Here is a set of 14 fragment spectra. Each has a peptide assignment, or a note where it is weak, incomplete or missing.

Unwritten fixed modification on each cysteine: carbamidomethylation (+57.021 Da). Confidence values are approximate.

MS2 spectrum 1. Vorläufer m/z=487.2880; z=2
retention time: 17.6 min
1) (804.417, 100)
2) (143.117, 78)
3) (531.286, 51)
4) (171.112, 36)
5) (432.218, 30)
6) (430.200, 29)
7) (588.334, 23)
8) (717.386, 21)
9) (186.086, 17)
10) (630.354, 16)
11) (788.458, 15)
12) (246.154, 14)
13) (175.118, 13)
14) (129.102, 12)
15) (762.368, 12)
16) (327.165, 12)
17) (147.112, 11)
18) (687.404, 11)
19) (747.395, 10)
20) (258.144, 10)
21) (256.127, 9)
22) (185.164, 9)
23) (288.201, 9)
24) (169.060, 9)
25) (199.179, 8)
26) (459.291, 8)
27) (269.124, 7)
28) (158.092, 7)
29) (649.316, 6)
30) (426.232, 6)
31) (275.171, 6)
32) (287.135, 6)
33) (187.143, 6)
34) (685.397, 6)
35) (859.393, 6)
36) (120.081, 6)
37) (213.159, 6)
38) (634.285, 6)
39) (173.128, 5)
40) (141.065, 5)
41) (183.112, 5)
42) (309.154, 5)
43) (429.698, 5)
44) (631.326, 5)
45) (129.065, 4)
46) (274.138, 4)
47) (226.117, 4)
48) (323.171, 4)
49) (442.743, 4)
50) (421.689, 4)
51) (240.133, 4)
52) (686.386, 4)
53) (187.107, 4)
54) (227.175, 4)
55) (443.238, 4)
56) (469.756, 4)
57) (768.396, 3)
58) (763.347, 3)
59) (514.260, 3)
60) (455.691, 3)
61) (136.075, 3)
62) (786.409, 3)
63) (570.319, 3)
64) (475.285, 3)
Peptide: GQTVLVTQK
P(correct): 70%
Alternative assignments: none of these 30%
Precursor neutral mass: 972.561 Da
Ions assigned:
m/z 129.102: y1-H2O
m/z 147.112: y1
m/z 158.092: a2
m/z 169.060: b2-NH3
m/z 186.086: b2
m/z 258.144: y2-NH3
m/z 269.124: b3-H2O
m/z 275.171: y2
m/z 287.135: b3
m/z 475.285: y4

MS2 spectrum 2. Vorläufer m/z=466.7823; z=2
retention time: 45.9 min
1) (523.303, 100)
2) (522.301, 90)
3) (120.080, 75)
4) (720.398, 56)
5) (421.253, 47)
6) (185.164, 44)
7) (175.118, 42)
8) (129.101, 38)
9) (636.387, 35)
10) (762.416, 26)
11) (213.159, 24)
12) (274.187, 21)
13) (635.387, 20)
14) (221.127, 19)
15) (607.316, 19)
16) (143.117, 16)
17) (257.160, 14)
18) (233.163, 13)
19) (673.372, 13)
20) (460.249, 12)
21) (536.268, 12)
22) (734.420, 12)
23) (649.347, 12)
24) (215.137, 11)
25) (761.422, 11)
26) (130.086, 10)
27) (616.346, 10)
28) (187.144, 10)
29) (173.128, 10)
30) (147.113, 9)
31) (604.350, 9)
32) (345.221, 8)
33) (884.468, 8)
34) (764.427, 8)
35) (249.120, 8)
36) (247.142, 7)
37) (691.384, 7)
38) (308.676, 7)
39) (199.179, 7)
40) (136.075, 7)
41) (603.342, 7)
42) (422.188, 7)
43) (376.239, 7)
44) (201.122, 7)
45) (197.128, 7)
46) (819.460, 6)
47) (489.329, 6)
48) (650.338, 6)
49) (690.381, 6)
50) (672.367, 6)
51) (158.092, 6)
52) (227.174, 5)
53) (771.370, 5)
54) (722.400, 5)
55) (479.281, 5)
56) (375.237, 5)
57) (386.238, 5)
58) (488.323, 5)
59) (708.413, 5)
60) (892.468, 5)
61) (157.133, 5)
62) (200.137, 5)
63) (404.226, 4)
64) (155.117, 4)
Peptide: IVLFDVAR
P(correct): 95%
Alternative assignments: none
Formula: C44H73N11O11
Calculated mass: 931.5491 Da
Error: +1.0 ppm
Taxon: Caenorhabditis elegans
Precursor neutral mass: 931.550 Da
Residues the ladder does not order: V6-A7
Ions assigned:
m/z 120.080: F immonium
m/z 158.092: y1-NH3
m/z 175.118: y1
m/z 185.164: a2
m/z 213.159: b2
m/z 345.221: y3
m/z 460.249: y4
m/z 607.316: y5
m/z 720.398: y6
m/z 819.460: y7

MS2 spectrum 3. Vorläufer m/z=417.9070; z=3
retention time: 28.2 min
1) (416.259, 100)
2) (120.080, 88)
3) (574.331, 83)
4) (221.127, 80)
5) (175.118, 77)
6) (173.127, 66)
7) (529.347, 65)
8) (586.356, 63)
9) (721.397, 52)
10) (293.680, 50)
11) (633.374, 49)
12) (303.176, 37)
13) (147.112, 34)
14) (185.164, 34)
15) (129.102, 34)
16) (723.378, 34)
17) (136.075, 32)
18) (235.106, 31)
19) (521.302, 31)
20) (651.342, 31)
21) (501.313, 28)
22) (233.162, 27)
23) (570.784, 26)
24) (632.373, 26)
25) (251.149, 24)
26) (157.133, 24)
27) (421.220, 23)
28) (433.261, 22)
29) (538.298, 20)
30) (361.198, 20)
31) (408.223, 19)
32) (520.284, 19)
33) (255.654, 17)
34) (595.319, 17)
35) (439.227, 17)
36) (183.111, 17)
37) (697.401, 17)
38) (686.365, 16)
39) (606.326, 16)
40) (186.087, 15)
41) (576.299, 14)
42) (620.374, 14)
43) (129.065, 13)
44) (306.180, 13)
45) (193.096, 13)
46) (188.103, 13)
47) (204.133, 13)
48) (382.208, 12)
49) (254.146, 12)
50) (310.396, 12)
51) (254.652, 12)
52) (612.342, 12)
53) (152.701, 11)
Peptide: IHSTVGQLLQR
P(correct): 90%
Alternative assignments: none
Formula: C54H94N18O16
Calculated mass: 1250.7095 Da
Error: -8.3 ppm
Taxon: Caenorhabditis elegans
Precursor neutral mass: 1250.699 Da
Residues the ladder does not order: I1-H2, S3-T4
Ions assigned:
m/z 175.118: y1
m/z 251.149: b2
m/z 303.176: y2
m/z 416.259: y3
m/z 421.220: b4-H2O
m/z 439.227: b4
m/z 520.284: b5-H2O
m/z 529.347: y4
m/z 538.298: b5
m/z 595.319: b6
m/z 697.401: y6-NH3
m/z 723.378: b7

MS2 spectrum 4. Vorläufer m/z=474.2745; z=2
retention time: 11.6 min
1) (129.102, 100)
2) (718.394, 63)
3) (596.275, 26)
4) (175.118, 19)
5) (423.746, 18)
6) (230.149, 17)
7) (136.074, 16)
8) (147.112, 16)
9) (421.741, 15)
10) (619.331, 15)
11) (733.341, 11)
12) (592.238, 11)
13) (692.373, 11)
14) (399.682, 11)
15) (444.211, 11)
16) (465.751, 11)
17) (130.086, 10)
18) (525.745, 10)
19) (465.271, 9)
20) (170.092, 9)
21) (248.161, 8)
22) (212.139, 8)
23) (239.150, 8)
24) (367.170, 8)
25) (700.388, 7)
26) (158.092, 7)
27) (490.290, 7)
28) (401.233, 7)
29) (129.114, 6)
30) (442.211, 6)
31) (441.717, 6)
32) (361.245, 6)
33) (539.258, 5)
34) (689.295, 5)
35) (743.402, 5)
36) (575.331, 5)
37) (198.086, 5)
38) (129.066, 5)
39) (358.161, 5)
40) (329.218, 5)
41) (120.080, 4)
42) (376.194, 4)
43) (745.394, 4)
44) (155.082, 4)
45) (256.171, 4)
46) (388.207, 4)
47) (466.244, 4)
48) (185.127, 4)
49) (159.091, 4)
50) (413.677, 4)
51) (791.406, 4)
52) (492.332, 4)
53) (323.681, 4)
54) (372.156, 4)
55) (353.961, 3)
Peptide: TKVEELTK
P(correct): 98%
Alternative assignments: none
Formula: C41H74N10O15
Calculated mass: 946.5335 Da
Error: +1.0 ppm
Taxon: Caenorhabditis elegans
Precursor neutral mass: 946.534 Da
Residues the ladder does not order: none
Ions assigned:
m/z 129.102: y1-H2O
m/z 130.086: y1-NH3
m/z 147.112: y1
m/z 212.139: b2-H2O
m/z 230.149: b2
m/z 248.161: y2
m/z 329.218: b3
m/z 358.161: int VEE
m/z 361.245: y3
m/z 423.746: y7++
m/z 465.271: p-H2O++
m/z 490.290: y4
m/z 619.331: y5
m/z 700.388: b6
m/z 718.394: y6

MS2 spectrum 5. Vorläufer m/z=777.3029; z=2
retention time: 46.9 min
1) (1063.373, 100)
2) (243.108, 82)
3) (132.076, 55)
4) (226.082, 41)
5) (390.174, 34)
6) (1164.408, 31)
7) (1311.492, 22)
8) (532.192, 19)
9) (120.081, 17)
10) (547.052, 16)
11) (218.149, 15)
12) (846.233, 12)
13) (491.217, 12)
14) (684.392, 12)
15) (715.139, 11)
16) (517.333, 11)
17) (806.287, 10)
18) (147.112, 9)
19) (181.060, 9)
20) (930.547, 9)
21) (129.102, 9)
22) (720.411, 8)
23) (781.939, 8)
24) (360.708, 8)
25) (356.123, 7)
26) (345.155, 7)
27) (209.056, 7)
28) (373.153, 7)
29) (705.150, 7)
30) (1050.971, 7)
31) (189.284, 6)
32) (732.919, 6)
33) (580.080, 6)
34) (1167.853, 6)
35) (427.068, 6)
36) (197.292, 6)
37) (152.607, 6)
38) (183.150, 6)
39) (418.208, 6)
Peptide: no peptide assigned
Precursor neutral mass: 1552.591 Da

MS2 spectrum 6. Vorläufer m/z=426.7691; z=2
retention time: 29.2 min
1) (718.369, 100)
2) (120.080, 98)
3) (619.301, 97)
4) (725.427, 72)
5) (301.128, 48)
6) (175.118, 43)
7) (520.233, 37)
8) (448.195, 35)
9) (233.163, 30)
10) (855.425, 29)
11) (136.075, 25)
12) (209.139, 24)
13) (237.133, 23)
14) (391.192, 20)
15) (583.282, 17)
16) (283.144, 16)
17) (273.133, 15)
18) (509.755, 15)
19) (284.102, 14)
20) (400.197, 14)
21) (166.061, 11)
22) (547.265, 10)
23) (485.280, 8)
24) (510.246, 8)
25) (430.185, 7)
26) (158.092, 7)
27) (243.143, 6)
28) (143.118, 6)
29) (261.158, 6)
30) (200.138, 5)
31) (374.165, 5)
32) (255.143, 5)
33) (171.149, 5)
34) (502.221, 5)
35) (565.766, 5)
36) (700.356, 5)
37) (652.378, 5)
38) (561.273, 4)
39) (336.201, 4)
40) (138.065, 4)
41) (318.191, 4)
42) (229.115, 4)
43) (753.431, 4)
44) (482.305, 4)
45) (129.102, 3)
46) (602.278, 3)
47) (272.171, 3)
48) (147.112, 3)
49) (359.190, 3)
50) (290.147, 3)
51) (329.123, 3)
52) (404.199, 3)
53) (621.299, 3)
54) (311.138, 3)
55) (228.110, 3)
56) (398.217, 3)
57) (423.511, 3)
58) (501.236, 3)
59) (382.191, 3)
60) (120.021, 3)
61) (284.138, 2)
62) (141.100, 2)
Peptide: no reliable match
Precursor neutral mass: 851.524 Da

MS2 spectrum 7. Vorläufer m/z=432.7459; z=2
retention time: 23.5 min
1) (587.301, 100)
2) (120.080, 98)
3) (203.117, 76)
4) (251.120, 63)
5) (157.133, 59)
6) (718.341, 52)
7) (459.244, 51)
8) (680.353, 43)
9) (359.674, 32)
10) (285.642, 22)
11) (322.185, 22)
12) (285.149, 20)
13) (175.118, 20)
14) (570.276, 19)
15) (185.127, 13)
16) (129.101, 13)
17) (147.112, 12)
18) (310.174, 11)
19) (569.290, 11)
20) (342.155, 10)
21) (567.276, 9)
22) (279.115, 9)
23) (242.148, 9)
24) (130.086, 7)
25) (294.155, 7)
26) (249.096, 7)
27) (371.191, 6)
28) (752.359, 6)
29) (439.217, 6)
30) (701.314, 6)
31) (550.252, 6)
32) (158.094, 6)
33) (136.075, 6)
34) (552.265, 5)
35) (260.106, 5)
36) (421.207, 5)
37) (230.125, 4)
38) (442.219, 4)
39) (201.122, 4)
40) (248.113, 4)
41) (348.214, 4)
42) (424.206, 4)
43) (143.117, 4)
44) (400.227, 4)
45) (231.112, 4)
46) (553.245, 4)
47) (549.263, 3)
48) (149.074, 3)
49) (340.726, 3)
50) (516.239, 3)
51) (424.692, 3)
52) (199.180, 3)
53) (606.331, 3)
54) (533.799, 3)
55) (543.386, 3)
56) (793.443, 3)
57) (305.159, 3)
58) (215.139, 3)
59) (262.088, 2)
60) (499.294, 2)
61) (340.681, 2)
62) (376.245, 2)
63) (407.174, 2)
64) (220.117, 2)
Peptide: AILQEYK
P(correct): 98%
Alternative assignments: none
Formula: C40H65N9O12
Calculated mass: 863.4753 Da
Error: +2.3 ppm
Taxon: Caenorhabditis elegans
Precursor neutral mass: 863.477 Da
Residues the ladder does not order: none
Ions assigned:
m/z 129.101: y1-H2O
m/z 130.086: y1-NH3
m/z 136.075: Y immonium
m/z 147.112: y1
m/z 157.133: a2
m/z 185.127: b2
m/z 310.174: y2
m/z 340.681: y5++
m/z 421.207: y3-H2O
m/z 439.217: y3
m/z 549.263: y4-H2O
m/z 550.252: y4-NH3
m/z 567.276: y4
m/z 680.353: y5
m/z 793.443: y6

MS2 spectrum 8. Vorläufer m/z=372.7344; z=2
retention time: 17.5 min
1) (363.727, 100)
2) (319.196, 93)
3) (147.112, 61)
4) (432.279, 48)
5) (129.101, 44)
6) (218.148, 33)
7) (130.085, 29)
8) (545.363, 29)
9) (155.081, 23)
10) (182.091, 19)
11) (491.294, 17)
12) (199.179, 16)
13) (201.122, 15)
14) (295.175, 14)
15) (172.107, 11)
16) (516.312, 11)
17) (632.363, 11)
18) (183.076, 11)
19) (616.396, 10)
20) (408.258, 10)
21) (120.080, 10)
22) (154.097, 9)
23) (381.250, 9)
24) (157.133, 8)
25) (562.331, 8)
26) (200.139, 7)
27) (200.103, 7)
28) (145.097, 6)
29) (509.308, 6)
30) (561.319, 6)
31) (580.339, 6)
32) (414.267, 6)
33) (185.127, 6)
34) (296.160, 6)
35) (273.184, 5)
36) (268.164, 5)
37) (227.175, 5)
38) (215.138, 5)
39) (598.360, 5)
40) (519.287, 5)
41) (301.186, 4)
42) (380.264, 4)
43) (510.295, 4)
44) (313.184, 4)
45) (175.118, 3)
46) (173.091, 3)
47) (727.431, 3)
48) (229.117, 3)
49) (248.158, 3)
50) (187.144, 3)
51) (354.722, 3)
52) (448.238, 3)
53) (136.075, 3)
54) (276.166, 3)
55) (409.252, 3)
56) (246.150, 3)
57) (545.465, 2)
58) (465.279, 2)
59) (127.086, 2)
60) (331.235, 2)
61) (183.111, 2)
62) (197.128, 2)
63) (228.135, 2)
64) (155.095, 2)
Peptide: QALITAK
P(correct): 95%
Alternative assignments: none
Formula: C33H61N9O10
Calculated mass: 743.4541 Da
Error: +0.1 ppm
Taxon: Caenorhabditis elegans
Precursor neutral mass: 743.454 Da
Residues the ladder does not order: none
Ions assigned:
m/z 129.101: y1-H2O
m/z 130.085: y1-NH3
m/z 145.097: int TA-CO
m/z 147.112: y1
m/z 155.081: int TA-H2O
m/z 157.133: int AL-CO
m/z 172.107: a2
m/z 173.091: int TA
m/z 182.091: b2-H2O
m/z 183.076: b2-NH3
m/z 185.127: int AL
m/z 187.144: int IT-CO
m/z 197.128: int IT-H2O
m/z 199.179: int LI-CO
m/z 200.103: b2
m/z 200.139: y2-H2O
m/z 201.122: y2-NH3
m/z 215.138: int IT
m/z 218.148: y2
m/z 227.175: int LI
m/z 273.184: y5++
m/z 295.175: b3-H2O
m/z 296.160: b3-NH3
m/z 301.186: y3-H2O
m/z 313.184: b3
m/z 319.196: y3
m/z 363.727: p-H2O++
m/z 408.258: b4-H2O
m/z 414.267: y4-H2O
m/z 432.279: y4
m/z 509.308: b5-H2O
m/z 510.295: b5-NH3
m/z 545.363: y5
m/z 580.339: b6-H2O
m/z 598.360: b6
m/z 616.396: y6

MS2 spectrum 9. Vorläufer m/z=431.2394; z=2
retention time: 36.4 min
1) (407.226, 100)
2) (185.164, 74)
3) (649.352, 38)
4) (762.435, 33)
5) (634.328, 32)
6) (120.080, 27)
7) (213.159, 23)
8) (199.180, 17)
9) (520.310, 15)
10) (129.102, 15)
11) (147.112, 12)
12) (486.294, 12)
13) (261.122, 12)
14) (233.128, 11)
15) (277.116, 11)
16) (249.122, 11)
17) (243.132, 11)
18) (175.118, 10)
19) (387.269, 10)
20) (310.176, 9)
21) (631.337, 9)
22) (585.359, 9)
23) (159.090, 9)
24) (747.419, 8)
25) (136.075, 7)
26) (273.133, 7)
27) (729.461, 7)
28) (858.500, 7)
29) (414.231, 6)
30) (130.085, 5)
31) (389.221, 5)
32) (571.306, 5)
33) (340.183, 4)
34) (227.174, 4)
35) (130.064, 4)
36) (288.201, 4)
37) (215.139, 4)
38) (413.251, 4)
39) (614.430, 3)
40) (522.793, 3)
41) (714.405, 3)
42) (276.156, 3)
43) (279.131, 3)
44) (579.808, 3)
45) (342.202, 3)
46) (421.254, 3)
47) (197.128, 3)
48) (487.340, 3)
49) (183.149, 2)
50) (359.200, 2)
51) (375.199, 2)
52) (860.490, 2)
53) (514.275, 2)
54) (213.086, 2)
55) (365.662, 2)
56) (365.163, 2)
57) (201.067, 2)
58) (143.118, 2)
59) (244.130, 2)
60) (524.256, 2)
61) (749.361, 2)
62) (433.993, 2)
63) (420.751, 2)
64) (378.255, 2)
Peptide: FEVPLEK
P(correct): 70%
Alternative assignments: none of these 30%
Precursor neutral mass: 860.464 Da
Ions assigned:
m/z 120.080: F immonium
m/z 129.102: y1-H2O
m/z 130.085: y1-NH3
m/z 147.112: y1
m/z 249.122: a2
m/z 276.156: y2
m/z 277.116: b2
m/z 486.294: y4
m/z 585.359: y5
m/z 714.405: y6

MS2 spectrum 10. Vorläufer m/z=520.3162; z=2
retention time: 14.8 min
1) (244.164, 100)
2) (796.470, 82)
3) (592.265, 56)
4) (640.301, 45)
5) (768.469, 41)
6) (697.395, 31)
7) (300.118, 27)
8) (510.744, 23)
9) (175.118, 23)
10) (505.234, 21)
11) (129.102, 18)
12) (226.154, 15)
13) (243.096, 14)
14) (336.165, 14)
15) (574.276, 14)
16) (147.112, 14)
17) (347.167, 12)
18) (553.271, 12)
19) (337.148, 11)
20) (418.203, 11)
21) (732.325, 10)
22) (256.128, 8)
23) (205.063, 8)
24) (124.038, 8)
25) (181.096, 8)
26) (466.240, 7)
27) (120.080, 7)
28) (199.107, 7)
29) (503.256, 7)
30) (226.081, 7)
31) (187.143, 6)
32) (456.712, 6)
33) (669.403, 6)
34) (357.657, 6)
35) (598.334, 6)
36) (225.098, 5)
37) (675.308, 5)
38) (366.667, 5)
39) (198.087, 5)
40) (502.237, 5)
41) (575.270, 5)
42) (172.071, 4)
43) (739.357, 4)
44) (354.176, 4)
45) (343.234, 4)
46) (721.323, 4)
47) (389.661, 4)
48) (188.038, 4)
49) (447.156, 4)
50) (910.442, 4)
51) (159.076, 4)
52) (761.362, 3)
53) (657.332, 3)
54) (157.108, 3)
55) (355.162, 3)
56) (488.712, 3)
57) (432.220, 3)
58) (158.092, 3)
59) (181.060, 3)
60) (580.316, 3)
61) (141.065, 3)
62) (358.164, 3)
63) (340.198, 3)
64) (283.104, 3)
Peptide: RPVASSVVPK
P(correct): 65%
Alternative assignments: none of these 35%
Precursor neutral mass: 1038.618 Da
Ions assigned:
m/z 129.102: y1-H2O
m/z 147.112: y1
m/z 226.154: y2-H2O
m/z 244.164: y2
m/z 340.198: b7-H2O++
m/z 343.234: y3
m/z 580.316: b6-H2O
m/z 598.334: b6
m/z 669.403: y7-H2O
m/z 697.395: b7
m/z 768.469: y8-H2O
m/z 796.470: b8

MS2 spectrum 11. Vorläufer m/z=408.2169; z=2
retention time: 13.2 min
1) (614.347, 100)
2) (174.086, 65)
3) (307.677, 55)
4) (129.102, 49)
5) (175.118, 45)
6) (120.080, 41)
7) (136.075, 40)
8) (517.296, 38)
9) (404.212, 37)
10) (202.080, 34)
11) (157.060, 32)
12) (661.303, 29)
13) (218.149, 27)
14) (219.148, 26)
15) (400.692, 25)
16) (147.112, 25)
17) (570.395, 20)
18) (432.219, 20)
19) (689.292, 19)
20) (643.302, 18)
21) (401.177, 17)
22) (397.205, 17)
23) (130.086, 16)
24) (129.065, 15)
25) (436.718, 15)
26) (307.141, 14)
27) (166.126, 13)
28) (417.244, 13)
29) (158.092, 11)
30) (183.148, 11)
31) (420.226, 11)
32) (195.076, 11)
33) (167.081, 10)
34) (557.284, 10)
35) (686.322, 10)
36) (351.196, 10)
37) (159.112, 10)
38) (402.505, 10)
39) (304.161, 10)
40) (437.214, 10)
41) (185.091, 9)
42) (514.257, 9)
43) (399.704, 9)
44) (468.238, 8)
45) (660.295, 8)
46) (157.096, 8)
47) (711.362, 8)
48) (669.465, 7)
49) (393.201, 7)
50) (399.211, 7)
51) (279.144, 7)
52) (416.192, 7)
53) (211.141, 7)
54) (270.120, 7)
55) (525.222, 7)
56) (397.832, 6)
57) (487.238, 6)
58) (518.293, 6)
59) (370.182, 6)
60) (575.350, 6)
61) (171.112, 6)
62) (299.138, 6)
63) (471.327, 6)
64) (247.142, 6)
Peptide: NSPLGEAK
P(correct): 95%
Alternative assignments: none
Formula: C34H58N10O13
Calculated mass: 814.4185 Da
Error: +0.9 ppm
Taxon: Caenorhabditis elegans
Precursor neutral mass: 814.419 Da
Residues the ladder does not order: G5-E6
Ions assigned:
m/z 129.102: y1-H2O
m/z 130.086: y1-NH3
m/z 147.112: y1
m/z 174.086: a2
m/z 202.080: b2
m/z 218.149: y2
m/z 307.677: y6++
m/z 351.196: y7++
m/z 397.205: int PLGE
m/z 399.211: p-H2O++
m/z 399.704: p-NH3++
m/z 404.212: y4
m/z 517.296: y5
m/z 614.347: y6

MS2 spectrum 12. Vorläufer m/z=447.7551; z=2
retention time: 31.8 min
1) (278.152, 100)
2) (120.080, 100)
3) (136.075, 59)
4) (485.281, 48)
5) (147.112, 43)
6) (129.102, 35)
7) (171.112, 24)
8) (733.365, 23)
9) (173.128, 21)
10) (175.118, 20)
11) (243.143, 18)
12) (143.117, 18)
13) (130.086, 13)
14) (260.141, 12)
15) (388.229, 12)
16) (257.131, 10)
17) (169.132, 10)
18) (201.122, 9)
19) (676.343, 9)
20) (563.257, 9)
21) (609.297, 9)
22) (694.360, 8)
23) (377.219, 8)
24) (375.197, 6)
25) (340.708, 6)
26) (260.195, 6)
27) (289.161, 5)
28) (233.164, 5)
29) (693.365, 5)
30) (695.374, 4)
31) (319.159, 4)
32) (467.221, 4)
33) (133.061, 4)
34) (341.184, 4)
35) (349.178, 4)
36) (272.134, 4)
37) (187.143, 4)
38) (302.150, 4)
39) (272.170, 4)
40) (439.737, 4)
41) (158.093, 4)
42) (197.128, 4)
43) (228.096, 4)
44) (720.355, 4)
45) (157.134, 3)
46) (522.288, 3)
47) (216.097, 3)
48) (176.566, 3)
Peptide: unknown
Precursor neutral mass: 893.496 Da

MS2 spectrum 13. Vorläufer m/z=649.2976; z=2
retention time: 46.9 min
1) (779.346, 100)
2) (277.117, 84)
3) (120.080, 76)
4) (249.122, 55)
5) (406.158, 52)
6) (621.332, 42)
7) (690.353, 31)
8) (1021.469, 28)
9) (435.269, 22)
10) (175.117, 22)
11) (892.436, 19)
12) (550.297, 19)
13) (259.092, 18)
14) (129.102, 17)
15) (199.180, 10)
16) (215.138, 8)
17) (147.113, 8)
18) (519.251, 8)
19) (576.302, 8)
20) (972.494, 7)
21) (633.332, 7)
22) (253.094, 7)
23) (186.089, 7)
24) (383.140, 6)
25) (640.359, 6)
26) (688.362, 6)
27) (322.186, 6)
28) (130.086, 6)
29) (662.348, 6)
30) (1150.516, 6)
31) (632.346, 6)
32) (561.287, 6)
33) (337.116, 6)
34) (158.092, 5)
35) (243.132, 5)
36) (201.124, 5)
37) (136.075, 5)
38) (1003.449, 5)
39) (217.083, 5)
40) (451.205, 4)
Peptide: EFEDAQKESSK
P(correct): 30%
Alternative assignments: none of these 70%
Precursor neutral mass: 1296.581 Da
Ions assigned:
m/z 120.080: F immonium
m/z 129.102: y1-H2O
m/z 130.086: y1-NH3
m/z 147.113: y1
m/z 217.083: int ES
m/z 249.122: a2
m/z 277.117: b2
m/z 406.158: b3
m/z 561.287: y5-NH3
m/z 688.362: y6-H2O
m/z 892.436: y8
m/z 1021.469: y9

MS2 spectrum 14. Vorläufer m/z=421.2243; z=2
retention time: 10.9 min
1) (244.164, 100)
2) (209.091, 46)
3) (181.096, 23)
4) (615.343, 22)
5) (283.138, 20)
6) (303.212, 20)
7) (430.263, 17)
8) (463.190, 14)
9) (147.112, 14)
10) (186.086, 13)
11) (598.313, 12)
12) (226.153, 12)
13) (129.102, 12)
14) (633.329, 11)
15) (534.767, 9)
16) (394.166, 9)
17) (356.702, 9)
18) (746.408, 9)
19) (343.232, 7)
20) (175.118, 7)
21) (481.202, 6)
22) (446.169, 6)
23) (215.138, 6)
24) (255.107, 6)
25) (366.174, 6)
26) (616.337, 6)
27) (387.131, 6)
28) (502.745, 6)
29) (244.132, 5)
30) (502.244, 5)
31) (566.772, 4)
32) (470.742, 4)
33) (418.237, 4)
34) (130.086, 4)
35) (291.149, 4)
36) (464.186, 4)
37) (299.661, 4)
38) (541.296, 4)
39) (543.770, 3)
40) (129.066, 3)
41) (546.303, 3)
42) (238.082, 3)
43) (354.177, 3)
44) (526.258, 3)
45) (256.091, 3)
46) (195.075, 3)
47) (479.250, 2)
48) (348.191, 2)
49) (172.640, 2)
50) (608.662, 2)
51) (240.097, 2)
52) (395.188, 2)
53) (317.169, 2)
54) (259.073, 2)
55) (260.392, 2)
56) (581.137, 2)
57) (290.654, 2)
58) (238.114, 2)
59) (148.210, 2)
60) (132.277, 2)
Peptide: EPGQSVPK
P(correct): 95%
Alternative assignments: none
Formula: C36H60N10O13
Calculated mass: 840.4341 Da
Error: -0.1 ppm
Taxon: Caenorhabditis elegans
Precursor neutral mass: 840.434 Da
Residues the ladder does not order: G3-Q4
Ions assigned:
m/z 129.102: y1-H2O
m/z 130.086: y1-NH3
m/z 147.112: y1
m/z 186.086: int GQ
m/z 209.091: b2-H2O
m/z 226.153: y2-H2O
m/z 244.164: y2
m/z 283.138: int PGQ
m/z 299.661: y6-NH3++
m/z 343.232: y3
m/z 348.191: y7-NH3++
m/z 356.702: y7++
m/z 394.166: b4-H2O
m/z 430.263: y4
m/z 481.202: b5-H2O
m/z 541.296: y5-NH3
m/z 598.313: y6-NH3
m/z 615.343: y6

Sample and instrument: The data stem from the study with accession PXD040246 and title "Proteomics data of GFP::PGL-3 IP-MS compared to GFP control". Sample organism: Caenorhabditis elegans. Embryo extracts incubated with GFP-Trap beads, washed, boiled in SDS buffer, SDS-PAGE and in-gel digestion; nanoLC (C18, 73-min gradient) on Orbitrap Exploris 480 with FAIMS Pro (CV -45/-65), DDA, label-free quantification. The sample: material: embryos; treatment: heat stress (26 °C); extract: GFP-Trap immunoprecipitation. Protein digestion was performed with trypsin. Instrument = Orbitrap Exploris 480; fragmentation = HCD.